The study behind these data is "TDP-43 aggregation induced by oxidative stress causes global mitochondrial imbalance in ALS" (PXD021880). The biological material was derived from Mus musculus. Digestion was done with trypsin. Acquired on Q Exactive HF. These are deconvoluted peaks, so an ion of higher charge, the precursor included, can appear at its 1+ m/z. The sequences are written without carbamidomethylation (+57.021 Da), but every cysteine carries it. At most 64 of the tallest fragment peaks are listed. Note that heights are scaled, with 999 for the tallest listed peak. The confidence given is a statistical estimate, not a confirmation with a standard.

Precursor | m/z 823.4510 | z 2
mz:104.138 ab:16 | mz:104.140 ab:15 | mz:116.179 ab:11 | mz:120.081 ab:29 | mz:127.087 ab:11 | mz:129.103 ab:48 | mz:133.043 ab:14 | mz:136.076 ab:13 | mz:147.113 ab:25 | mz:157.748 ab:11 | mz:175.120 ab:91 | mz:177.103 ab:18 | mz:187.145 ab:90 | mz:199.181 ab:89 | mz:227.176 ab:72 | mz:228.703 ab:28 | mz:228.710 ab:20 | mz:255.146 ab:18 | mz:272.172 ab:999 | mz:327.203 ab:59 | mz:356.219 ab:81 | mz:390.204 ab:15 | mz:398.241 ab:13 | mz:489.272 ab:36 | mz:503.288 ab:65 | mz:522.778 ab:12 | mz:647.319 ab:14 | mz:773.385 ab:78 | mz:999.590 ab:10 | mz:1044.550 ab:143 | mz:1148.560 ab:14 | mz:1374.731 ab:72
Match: IIEFVPTKAPYDPR, 0.99
Molecular formula: C78H120N18O21
Bonds covered: 7 of 13
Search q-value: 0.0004
Protein match: Acetyl-CoA carboxylase 1 (Acaca, Q5SWU9)
Species: Mus musculus
Observed mass: 1644.887 Da
Fragment annotation: {"imm F": 120.081, "imm Y": 136.076, "y1": 175.120, "a2": 199.181, "b2": 227.176, "y2-NH3": 255.146, "y2": 272.172, "internal PTK": 327.203, "b3": 356.219, "internal IEF": 390.204, "internal PTKA": 398.241, "internal IEFV": 489.272, "b4": 503.288, "y9 2+": 522.778, "y5": 647.319, "b9": 999.590, "y9": 1044.550, "b12": 1374.731}